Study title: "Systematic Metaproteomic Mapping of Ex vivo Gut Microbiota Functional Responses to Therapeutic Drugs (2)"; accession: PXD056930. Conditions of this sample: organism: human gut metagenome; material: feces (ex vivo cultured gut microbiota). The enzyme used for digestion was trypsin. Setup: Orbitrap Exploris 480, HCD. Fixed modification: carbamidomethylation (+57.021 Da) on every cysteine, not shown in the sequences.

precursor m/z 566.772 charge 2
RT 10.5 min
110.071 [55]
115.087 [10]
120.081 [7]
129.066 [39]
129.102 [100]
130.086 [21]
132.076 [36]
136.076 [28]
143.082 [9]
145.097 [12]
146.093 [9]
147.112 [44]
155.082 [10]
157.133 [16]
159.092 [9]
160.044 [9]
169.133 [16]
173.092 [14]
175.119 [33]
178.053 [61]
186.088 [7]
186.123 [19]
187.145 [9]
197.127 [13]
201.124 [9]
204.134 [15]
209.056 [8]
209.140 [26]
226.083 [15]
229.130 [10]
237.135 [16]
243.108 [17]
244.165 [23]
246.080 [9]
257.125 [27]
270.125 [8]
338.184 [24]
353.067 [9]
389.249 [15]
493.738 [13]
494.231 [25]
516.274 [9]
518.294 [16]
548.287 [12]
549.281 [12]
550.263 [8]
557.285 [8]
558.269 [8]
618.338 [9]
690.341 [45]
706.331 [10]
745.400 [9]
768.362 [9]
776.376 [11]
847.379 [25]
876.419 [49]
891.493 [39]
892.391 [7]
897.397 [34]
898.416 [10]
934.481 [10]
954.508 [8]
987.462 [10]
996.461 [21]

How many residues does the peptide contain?
Residues: 11.

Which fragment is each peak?
- y1+, 147.112
- y2+, 204.134
- y4+, 389.249
- y5+, 518.294
- y7+, 690.341
- y8+, 876.419
- b2+, 129.066
- b3+, 257.125
- y1-H2O+, 129.102
- y1-NH3+, 130.086
- y2-H2O+, 186.123
- y9-H2O++, 493.738
- y9-NH3++, 494.231
- a3+, 229.130
- imm W, 159.092

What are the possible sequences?
GAQWGDEGKGK
Conf.: firm, 99%

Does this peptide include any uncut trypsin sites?
The number of missed sites is 1: after K9.